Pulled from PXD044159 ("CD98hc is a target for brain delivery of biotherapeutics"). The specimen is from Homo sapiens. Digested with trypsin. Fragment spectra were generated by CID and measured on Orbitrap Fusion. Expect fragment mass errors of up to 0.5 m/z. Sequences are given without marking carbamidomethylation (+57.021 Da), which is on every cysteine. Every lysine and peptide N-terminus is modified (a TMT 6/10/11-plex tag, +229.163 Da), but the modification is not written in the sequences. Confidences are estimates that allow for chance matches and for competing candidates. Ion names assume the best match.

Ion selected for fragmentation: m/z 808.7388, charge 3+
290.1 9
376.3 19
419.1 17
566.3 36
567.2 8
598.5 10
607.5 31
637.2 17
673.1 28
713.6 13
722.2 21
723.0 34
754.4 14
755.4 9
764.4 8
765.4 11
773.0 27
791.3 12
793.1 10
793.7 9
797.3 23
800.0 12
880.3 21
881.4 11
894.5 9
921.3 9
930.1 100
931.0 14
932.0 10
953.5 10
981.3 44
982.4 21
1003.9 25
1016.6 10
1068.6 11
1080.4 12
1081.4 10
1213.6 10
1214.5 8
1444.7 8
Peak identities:
290.1 y2
419.1 y3
566.3 y4
637.2 y5
765.4 y6
880.3 y7
981.3 y8
1080.4 y9
754.4 b5
1213.6 b10
607.5 b10^2
673.1 b11^2
722.2 b12^2
773.0 b13^2
930.1 b16^2
1003.9 b17^2
598.5 b10-H2O^2
713.6 b12-H2O^2
894.5 b15^2 or b7-H2O
567.2 y4 isotope
881.4 y7 isotope
982.4 y8 isotope
1081.4 y9 isotope
1214.5 b10 isotope
Peptide matches:
  LIANLGTGDEMVTDQAFEDR (0.99)
Modified residues: only the fixed ones | Error: +4.3 ppm | Share of listed intensity explained: 71% | Bond coverage: 10 of 19 | Order not fixed by the main ion series: L1-L5, G6-E10, D19-R20